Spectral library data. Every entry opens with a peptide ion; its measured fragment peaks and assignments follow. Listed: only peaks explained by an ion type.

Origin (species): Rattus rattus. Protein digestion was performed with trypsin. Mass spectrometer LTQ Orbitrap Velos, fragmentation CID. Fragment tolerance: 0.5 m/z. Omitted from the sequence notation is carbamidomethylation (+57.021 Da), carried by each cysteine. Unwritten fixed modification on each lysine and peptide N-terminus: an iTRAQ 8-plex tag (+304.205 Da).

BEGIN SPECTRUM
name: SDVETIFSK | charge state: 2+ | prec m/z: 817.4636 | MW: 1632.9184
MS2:
392.36: 94 b1
451.42: 185 y1
489.30: 102 b2-H2O
507.33: 999 b2
508.31: 120 b2 isotope
538.39: 189 y2
606.42: 271 b3
685.53: 427 y3
686.55: 81 y3 isotope
735.52: 389 b4
736.53: 97 b4 isotope
836.60: 190 b5
899.68: 298 y5
900.65: 117 y5 isotope
931.60: 328 b6-H2O
932.62: 88 b6-H2O isotope
949.62: 283 b6
950.65: 115 b6 isotope
1028.67: 216 y6
1029.70: 85 y6 isotope
1096.65: 251 b7
1097.65: 120 b7 isotope
1127.72: 586 y7
1128.70: 328 y7 isotope
1183.70: 76 b8
1242.72: 104 y8
END SPECTRUM
ID confidence: confident, 99%

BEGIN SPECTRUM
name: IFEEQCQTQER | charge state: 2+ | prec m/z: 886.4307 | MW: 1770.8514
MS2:
390.37: 84 a1
418.36: 448 b1
533.33: 48 y4
565.38: 115 b2
661.44: 48 y5
694.49: 187 b3
821.45: 160 y6
823.54: 180 b4
824.57: 49 b4 isotope
932.47: 71 y7-NH3
949.52: 245 y7
950.51: 83 y7 isotope
951.62: 107 b5
1060.50: 48 y8-H2O
1078.50: 320 y8
1079.48: 129 y8 isotope
1189.47: 50 y9-H2O
1207.51: 248 y9
1208.58: 124 y9 isotope
1239.62: 59 b7
1337.54: 60 y10-NH3
1354.55: 999 y10
1355.53: 591 y10 isotope
1450.68: 49 b9-H2O
1597.65: 92 b10
1598.73: 51 b10 isotope
END SPECTRUM
ID confidence: confident, 99%

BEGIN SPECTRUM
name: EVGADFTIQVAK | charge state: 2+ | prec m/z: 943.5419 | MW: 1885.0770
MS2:
434.31: 673 b1
451.41: 344 y1
522.37: 329 y2
533.33: 305 b2
590.49: 170 b3
621.47: 157 y3
661.41: 232 b4
732.55: 178 y4-NH3
749.59: 165 y4
776.50: 999 b5
777.48: 209 b5 isotope
862.67: 213 y5
963.80: 136 y6
1006.61: 260 b7-H2O
1007.57: 114 b7-H2O isotope
1024.61: 246 b7
1110.75: 637 y7
1111.77: 317 y7 isotope
1119.65: 219 b8-H2O
1137.69: 209 b8
1138.63: 117 b8 isotope
1225.72: 173 y8
1265.70: 346 b9
1266.72: 141 b9 isotope
1353.79: 433 y10
1354.78: 249 y10 isotope
1364.74: 351 b10
1365.70: 202 b10 isotope
1435.77: 360 b11
1436.74: 223 b11 isotope
1452.84: 510 y11
1453.83: 378 y11 isotope
END SPECTRUM
ID confidence: confident, 99%

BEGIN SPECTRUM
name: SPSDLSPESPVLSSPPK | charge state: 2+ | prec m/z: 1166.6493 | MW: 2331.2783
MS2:
392.30: 282 b1
451.43: 390 y1
645.50: 999 y3
646.55: 324 y3 isotope
673.40: 229 b4-H2O
691.41: 639 b4
692.40: 309 b4 isotope
732.53: 246 y4
804.47: 311 b5
819.61: 215 y5
891.55: 434 b6
892.69: 268 b6 isotope
932.64: 327 y6
1117.69: 339 b8
1118.68: 169 b8 isotope
1128.69: 443 y8
1129.80: 191 y8 isotope
1204.69: 170 b9
1400.66: 174 b11
1441.81: 765 y11
1442.90: 498 y11 isotope
1513.79: 241 b12
1528.87: 365 y12
1529.91: 216 y12 isotope
1641.89: 499 y13
1642.92: 423 y13 isotope
1669.81: 642 b14-H2O
1670.79: 531 b14-H2O isotope
1687.77: 195 b14
END SPECTRUM
ID confidence: confident, 99%